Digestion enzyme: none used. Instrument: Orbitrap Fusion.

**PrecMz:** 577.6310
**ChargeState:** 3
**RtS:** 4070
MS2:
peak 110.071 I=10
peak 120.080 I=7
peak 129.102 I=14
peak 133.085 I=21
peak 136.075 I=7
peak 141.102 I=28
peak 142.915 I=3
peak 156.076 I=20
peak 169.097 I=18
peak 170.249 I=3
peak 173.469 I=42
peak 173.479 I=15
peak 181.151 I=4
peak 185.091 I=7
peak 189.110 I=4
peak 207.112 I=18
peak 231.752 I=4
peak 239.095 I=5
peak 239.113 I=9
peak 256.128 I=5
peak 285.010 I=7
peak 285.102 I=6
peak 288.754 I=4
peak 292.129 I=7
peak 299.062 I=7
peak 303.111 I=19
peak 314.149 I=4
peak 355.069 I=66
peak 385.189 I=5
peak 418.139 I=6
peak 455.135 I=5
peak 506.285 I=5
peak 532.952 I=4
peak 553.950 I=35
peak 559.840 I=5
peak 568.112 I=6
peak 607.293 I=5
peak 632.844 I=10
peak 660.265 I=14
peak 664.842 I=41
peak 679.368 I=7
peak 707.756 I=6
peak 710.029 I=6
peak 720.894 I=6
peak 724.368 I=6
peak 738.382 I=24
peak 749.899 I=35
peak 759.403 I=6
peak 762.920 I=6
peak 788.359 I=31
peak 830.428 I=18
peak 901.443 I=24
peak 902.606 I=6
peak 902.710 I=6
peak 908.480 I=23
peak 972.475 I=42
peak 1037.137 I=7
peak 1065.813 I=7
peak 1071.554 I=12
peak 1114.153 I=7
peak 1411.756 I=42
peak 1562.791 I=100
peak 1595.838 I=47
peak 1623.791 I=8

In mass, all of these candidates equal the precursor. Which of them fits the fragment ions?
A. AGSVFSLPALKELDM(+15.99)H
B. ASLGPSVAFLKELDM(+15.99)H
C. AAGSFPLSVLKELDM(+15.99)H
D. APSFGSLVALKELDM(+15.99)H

APSFGSLVALKELDM(+15.99)H (D). In terms of matched b and y ions, the counts are 9 for A, 7 for B, 7 for C and 15 for D.

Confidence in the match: very strong
Annotated peaks: y1 156.076 | y2 303.111 | y3 418.139 | y5 660.265 | y6 788.359 | y7 901.443 | y8 972.475 | y9 1071.554 | y12++ 664.842 | y13++ 738.382 | y14 1562.791 | y15+++ 553.950 | b2 169.097 | b3 256.128 | b8 759.403 | b9 830.428 | y2-CH4SO 239.113 | y2-H2O 285.102 | y8-CH4SO 908.480 | y12-CH4SO++ 632.844 | y15-CH4SO 1595.838 | b4-H2O 385.189 | b14-NH3 1411.756 | a2 141.102 | int PS 185.091 | int SFG 292.129 | immonium H 110.071 | immonium F 120.080